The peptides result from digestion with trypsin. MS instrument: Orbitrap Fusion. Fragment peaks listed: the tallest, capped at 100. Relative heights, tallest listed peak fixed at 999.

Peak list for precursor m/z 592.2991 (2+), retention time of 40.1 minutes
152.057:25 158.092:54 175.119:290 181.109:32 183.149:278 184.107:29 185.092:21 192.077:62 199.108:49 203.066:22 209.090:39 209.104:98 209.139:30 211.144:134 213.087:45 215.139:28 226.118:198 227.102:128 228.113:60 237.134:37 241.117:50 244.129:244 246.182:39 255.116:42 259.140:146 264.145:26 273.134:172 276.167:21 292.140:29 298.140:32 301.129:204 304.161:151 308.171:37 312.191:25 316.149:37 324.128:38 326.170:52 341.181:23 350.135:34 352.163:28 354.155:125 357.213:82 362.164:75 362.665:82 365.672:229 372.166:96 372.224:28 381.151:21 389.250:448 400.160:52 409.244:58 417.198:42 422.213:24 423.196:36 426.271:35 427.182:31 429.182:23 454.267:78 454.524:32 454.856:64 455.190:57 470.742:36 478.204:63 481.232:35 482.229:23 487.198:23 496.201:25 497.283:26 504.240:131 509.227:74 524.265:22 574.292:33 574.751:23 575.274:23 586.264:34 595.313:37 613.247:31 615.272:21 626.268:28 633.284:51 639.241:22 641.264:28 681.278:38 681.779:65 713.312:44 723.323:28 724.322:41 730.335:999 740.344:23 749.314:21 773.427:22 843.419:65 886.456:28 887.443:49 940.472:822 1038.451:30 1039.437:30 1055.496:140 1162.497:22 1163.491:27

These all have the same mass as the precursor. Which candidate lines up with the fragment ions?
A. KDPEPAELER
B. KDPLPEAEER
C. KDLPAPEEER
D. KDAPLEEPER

KDPLPEAEER, candidate B. The b and y ion matches total 9 for A, 14 for B, 10 for C and 6 for D.

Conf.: high, 99%
Labelled peaks: y1+ 175.119, y2+ 304.161, y4+ 504.240, y5+ 633.284, y6+ 730.335, y6++ 365.672, y7+ 843.419, y7++ 422.213, y8+ 940.472, y8++ 470.742, y9+ 1055.496, b2+ 244.129, b3+ 341.181, b4+ 454.267, y1-NH3+ 158.092, y5-H2O+ 615.272, y6-NH3+ 713.312, b2-H2O+ 226.118, b2-NH3+ 227.102, a4+ 426.271, internal PL-CO 183.149, internal DP-CO 185.092, internal PL 211.144, internal DP 213.087, internal PEA 298.140, internal DPL 326.170, internal PEAE 427.182